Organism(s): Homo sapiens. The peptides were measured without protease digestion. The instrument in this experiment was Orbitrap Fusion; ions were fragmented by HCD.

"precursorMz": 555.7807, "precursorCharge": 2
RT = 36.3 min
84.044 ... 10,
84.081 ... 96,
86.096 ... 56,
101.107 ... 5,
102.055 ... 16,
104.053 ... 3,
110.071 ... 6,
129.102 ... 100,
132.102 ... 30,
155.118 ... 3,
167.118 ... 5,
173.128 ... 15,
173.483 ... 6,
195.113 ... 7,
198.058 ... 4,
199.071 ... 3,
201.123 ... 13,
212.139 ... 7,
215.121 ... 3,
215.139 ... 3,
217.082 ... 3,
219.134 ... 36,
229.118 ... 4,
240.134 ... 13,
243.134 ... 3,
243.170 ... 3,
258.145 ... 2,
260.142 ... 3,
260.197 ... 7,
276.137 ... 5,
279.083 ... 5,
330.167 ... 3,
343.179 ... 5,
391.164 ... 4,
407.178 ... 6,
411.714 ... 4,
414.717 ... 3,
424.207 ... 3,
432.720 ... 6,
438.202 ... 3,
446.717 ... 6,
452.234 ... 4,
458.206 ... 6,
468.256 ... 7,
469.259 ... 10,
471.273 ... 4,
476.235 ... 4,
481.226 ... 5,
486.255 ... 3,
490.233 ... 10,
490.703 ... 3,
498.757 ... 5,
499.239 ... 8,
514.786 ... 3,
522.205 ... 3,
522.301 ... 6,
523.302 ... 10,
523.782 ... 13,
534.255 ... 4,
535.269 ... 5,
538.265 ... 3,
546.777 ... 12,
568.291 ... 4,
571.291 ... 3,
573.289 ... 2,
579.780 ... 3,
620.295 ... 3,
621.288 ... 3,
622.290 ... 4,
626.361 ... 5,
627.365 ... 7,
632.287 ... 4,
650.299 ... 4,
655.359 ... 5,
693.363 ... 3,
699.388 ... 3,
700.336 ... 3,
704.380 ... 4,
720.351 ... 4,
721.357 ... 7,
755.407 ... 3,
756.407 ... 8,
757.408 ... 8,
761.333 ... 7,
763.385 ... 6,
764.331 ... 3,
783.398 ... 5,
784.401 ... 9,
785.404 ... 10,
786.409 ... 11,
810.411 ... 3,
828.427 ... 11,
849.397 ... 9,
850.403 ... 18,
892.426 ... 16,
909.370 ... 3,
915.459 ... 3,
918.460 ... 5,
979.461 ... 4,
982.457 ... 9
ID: KMM(+15.99)KDLESL
ID confidence: low, 60%
Other contenders: KM(+15.99)MKDLESL (very low, 35%)
The fragments leave the site open.
Organism: Homo sapiens
Fragment ions (top candidate): 84.044 is immonium E-18, 84.081 is immonium K-17, 86.096 is immonium L/I, 101.107 is a1, 102.055 is immonium E, 104.053 is immonium M, 132.102 is y1, 201.123 is y2-18, 219.134 is y2, 260.142 is b2, 330.167 is y3-18, 343.179 is b3-64, 391.164 is int. M(+15.99)KD, 407.178 is b3, 438.202 is b7-17(2+), 446.717 is b7(2+), 471.273 is b4-64, 481.226 is b8-18(2+), 486.255 is int. KDLE, 490.233 is b8(2+), 522.205 is int. MM(+15.99)KD, 523.782 is p-64(2+), 535.269 is b4, 546.777 is p-18(2+), 632.287 is b5-18, 650.299 is b5, 699.388 is b6-64, 704.380 is y6, 763.385 is b6, 828.427 is b7-64, 892.426 is b7, 915.459 is b8-64, 918.460 is y8-64, 979.461 is b8, 982.457 is y8